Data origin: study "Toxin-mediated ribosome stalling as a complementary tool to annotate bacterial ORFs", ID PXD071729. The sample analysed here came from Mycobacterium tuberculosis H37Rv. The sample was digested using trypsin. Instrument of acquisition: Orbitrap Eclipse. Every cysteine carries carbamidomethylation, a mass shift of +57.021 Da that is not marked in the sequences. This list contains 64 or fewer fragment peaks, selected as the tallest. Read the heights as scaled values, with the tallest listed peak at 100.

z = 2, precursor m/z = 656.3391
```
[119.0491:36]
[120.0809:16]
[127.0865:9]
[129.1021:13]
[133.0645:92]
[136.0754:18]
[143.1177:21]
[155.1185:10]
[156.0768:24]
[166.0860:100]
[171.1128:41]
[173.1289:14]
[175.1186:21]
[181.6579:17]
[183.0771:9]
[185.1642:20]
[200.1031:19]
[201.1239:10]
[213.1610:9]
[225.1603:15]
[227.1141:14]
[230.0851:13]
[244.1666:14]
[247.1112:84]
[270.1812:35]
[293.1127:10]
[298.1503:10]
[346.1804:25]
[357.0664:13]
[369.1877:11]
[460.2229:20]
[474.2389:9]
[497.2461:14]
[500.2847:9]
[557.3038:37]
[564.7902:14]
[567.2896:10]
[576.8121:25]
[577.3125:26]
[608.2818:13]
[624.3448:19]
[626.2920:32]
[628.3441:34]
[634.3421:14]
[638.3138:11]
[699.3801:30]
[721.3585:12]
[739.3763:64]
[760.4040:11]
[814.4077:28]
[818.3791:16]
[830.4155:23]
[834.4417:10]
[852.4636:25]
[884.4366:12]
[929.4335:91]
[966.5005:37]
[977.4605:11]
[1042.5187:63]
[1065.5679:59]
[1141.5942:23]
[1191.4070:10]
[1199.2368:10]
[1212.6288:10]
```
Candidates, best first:
1) VM[Oxidation]VNIIEQAAAH: 0.99
Mods: oxidation on M2
Formula: C56H94N16O18S
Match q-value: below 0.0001
From protein: Possible N-acyl-L-amino acid amidohydrolase AmiA1 (N-acyl-L-amino acid aminohydrolase) (amiA1, L7N663)
Taxon: Mycobacterium tuberculosis
Observed mass: 1310.664 Da
Interpreted peaks:
156.08,y1
227.11,y2
247.11,b2
298.15,y3
346.18,b3
369.19,y4
460.22,b4
474.24,internal-M[Oxidation]VNI
497.25,y5
608.28,y6-H2O
624.34,prec-CH4SO++
626.29,y6
721.36,y7-H2O
739.38,y7
834.44,y8-H2O
852.46,y8
966.50,y9
1065.57,y10
Probable second peptide in the scan: VAVLDDAAGPLDR, 2+, precursor 656.35. Ions: b2 171.11, y1 175.12, b3 270.18, y4 500.28, y5 557.30, y6 628.34, y7 699.38, y8 814.41, y9 929.43, y10 1042.52, y12 1212.63